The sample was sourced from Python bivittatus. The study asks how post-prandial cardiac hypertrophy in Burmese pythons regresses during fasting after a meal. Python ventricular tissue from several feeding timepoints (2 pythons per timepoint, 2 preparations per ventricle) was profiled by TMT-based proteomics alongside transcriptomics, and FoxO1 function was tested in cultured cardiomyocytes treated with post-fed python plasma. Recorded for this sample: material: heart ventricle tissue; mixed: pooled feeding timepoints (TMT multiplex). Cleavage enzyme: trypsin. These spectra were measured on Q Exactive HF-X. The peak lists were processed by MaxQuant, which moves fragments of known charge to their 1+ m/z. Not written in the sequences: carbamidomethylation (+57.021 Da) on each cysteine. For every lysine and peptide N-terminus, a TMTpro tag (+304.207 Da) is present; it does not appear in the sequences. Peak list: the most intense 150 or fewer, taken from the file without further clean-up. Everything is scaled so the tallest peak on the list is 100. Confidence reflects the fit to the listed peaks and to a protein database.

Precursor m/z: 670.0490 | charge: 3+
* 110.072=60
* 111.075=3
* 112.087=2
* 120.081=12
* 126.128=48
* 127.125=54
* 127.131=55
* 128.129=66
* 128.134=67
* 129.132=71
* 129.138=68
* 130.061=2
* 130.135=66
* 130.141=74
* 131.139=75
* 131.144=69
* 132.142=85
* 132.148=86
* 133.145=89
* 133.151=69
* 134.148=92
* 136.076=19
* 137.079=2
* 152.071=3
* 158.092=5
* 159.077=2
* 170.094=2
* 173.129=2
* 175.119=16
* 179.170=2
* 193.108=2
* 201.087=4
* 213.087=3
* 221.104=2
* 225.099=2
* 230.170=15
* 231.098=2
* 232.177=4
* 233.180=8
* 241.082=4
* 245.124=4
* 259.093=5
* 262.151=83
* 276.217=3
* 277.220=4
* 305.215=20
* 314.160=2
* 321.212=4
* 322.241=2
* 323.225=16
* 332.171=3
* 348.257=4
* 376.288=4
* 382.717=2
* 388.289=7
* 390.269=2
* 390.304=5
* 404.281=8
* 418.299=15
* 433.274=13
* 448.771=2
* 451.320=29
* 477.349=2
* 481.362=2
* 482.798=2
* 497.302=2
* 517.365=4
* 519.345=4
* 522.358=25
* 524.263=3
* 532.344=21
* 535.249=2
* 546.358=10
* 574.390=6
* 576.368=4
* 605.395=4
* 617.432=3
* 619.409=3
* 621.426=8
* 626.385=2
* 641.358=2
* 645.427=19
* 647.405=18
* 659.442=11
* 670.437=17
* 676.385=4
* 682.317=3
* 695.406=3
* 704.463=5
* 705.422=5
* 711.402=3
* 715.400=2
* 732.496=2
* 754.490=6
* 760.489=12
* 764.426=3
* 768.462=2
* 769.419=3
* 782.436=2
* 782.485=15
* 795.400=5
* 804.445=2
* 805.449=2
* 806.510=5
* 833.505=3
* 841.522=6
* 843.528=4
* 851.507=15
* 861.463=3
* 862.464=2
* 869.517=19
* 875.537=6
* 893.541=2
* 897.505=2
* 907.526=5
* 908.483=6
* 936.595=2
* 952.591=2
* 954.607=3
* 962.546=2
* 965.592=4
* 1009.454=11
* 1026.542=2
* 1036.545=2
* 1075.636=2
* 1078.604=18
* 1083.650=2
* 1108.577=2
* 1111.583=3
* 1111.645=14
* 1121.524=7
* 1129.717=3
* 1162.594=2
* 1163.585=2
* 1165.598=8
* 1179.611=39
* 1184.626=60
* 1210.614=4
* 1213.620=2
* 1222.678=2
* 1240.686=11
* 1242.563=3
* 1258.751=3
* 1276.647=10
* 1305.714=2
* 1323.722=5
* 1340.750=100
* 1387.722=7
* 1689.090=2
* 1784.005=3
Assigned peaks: y1 (451.320), y2 (522.358), y3 (621.426), y4 (768.462), y5 (897.505), y6 (1026.542), b1 (404.281), b2 (517.365), b3 (574.390), b4 (645.427), b5 (782.485), b6 (869.517), b8 (1111.645), b9 (1240.686), b10 (1387.722), y4-CH4SO (704.463), y5-CH4SO (833.505), y6-CH4SO (962.546), y7-CH4SO (1075.636), b6-H2O (851.507), b7-H2O^2 (482.798), b9-H2O (1222.678), b10-CH4SO (1323.722), a1 (376.288), a4 (617.432), a5 (754.490), a6 (841.522), a8 (1083.650), imm. H (110.072), tag ion (305.215), reporter (126.128), reporter (127.125), reporter (127.131), reporter (128.129), reporter (128.134), reporter (129.132), reporter (129.138), reporter (130.135), reporter (130.141), reporter (131.139), reporter (131.144), reporter (132.142), reporter (132.148), reporter (133.145), reporter (133.151), reporter (134.148), imm. H+i (111.075)
Assignment: VIGAHSLEEM(ox)VAK (almost certain)
Modified residues: oxidation on M10 | Molecular formula: C76[13C]14H152N18[15N]4O26S | Mass error: -3.4 ppm | Explained intensity: 65% | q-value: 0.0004 | Protein: 6-phosphogluconate dehydrogenase, decarboxylating (PGD, A0A9F5IKN9) | Protein positions: 39-51 | Observed mass: 2007.125 Da | Order taken from the database: none